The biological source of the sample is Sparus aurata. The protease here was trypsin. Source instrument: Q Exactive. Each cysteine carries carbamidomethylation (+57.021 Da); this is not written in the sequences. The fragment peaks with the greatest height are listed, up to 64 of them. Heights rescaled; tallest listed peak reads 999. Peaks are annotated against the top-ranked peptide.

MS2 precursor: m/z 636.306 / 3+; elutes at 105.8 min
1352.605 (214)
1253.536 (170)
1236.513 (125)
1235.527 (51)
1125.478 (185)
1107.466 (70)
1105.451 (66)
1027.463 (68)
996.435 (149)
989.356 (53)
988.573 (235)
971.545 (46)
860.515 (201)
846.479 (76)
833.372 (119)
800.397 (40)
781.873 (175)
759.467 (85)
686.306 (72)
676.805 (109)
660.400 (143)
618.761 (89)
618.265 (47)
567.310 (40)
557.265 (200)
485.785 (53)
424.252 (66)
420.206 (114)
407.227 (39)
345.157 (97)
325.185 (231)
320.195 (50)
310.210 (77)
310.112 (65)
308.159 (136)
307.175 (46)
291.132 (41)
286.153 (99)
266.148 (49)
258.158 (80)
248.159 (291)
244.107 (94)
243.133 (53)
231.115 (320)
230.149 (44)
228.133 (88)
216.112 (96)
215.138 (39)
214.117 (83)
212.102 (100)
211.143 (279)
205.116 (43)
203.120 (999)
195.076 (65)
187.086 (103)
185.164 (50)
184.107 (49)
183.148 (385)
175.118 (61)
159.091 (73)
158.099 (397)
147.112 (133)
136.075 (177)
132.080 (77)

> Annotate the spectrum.
y1: 147.112
y2: 248.159
y4: 420.206
y5: 557.265
y6: 686.306
y7: 833.372
y8: 996.435
y9: 1125.478
y10: 1253.536
y11: 1352.605
y11^2+: 676.805
y13^2+: 781.873
b2: 231.115
b3: 345.157
y2-H2O: 230.149
y9-H2O: 1107.466
y10-H2O: 1235.527
y10-NH3: 1236.513
y10-H2O^2+: 618.265
y10-NH3^2+: 618.761
a2: 203.120
internal-PI-CO: 183.148
internal-NP-CO: 184.107
internal-PI: 211.143
internal-NP: 212.102
internal-VN: 214.117
internal-VQ: 228.133
internal-HGD: 310.112
internal-PIV: 310.210
internal-NPI: 325.185
internal-VNPI: 424.252
internal-PIVQE: 567.310
imm Y: 136.075

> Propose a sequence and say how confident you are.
{"MVNPIVQEYFEHGDTK": "99%"}

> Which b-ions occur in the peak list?
b2 and b3.

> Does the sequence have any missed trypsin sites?
There are none.

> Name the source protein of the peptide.
Programmed cell death protein 4 (pdcd4a, A0A671X7B3), residues 169 to 184.